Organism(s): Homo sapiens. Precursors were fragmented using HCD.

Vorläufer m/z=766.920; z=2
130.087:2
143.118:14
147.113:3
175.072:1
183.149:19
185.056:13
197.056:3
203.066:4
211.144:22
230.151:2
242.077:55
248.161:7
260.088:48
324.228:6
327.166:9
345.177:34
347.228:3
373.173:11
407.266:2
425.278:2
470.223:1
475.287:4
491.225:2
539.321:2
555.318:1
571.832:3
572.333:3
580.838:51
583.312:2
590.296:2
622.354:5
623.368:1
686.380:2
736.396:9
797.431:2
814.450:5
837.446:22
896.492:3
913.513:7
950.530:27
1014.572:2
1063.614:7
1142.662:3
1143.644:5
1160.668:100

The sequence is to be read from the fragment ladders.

The precursor is at m/z 766.920, its charge is 2+, and its neutral mass is 1531.825 Da.

y ladder (C-terminus first), start = water + proton (19.018):
y1 147.113: +128.095 = K
y2 248.161: +101.048 = T
y3 347.228: +99.067 = V
y4 475.287: +128.059 = Q
y5 622.354: +147.067 = F
y6 736.396: +114.042 = N
y7 837.446: +101.050 = T
y8 950.530: +113.084 = L/I
y9 1063.614: +113.084 = L/I
y10 1160.668: +97.054 = P
Subtracting the last y ion from MH+: 372.16 = tentatively W + W

The b series goes from the N-terminus, and its starting value is a proton (1.007):
b2 203.066: +202.059 = tentatively A + M, or D + S, order unknown
b3 260.088: +57.022 = G
b4 373.173: +113.085 = L/I
b5 470.223: +97.050 = P
b6 583.312: +113.089 = L/I

The steps fix [202.059 Da]GLPLLTNFQVTK, where a mass stands for residues that they leave open. L is written for L/I.

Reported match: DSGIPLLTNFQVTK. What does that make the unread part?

DS accounts for the 202.059 gap (calc. 202.059).
Calculated mass 1531.825 Da; observed 1531.825 Da.

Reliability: 0.99
Peak labels: y1-NH3 at 130.09 | y1 at 147.11 | a2 at 175.07 | int IP-CO at 183.15 | b2-H2O at 185.06 | b2 at 203.07 | int IP at 211.14 | y2-H2O at 230.15 | b3-H2O at 242.08 | y2 at 248.16 | b3 at 260.09 | int IPL at 324.23 | a4 at 345.18 | y3 at 347.23 | b4 at 373.17 | int PLLT at 425.28 | b5 at 470.22 | y4 at 475.29 | int TNFQ at 491.23 | int PLLTN at 539.32 | y10-H2O++ at 571.83 | y10-H2O++ isotope at 572.33 | y10++ at 580.84 | b6 at 583.31 | y5 at 622.35 | y6 at 736.40 | y7 at 837.45 | y8 at 950.53 | y9 at 1063.61 | y10-H2O at 1142.66 | y10-NH3 at 1143.64 | y10 at 1160.67